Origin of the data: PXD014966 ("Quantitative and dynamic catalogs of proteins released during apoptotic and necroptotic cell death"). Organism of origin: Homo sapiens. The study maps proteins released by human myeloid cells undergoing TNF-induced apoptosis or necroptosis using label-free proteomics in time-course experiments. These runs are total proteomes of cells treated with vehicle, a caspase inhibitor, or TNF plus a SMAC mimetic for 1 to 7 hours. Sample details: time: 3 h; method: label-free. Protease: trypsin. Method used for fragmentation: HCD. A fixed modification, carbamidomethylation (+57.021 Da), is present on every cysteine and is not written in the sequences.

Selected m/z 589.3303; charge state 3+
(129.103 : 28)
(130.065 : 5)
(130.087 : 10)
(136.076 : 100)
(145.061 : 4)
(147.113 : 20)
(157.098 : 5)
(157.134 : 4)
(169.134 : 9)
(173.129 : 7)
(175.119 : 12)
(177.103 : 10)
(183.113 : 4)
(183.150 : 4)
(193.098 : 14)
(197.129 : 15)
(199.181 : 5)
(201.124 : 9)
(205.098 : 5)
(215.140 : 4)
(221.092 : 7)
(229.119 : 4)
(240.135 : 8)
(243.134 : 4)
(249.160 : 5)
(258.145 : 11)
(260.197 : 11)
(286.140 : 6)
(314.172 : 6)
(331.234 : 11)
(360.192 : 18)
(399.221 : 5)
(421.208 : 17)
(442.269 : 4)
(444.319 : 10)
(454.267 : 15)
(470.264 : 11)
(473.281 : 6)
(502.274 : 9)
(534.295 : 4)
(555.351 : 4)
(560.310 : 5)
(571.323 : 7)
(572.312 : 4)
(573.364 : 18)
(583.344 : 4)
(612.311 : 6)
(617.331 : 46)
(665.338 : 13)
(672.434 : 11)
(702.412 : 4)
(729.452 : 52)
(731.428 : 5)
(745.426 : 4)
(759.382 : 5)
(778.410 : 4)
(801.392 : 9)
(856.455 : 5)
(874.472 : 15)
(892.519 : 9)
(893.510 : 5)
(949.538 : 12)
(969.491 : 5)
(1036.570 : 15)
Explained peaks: imm. Y 136.076 | y7 729.452 | b5 617.331 | y1-H2O 129.103 | y1 147.113 | y5 573.364 | PVY internal 360.192 | YLSG internal 421.208 | b8 874.472 | PV internal 197.129 | y10 1036.570 | b4 454.267 | GY-CO internal 193.098 | y9 949.538 | y3 331.234 | b2 258.145 | y2 260.197 | y6 672.434 | y1-NH3 130.087 | y4 444.319 | y8 892.519 | PV-CO internal 169.134 | LS internal 201.124 | b2-H2O 240.135 | GY internal 221.092 | LS-CO internal 173.129 | PVYL internal 473.281 | GVE internal 286.140 | ELA internal 314.172 | GV internal 157.098 | PVYLS internal 560.310 | b8-H2O 856.455 | LS-H2O internal 183.113 | EL-CO internal 215.140 | SG internal 145.061 | VE internal 229.119 | EL internal 243.134 | y5-H2O 555.351
Candidate: KEPVYLSGYGVELAIK
Confidence in the match: very strong, 99%
Mods: none; Calculated mass: 1764.9662 Da; Precursor mass error: +1.6 ppm; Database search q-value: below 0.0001; Protein's organism: Homo sapiens; Precursor neutral mass: 1764.969 Da; Residues the ladder does not order: K1-E2, P3-V4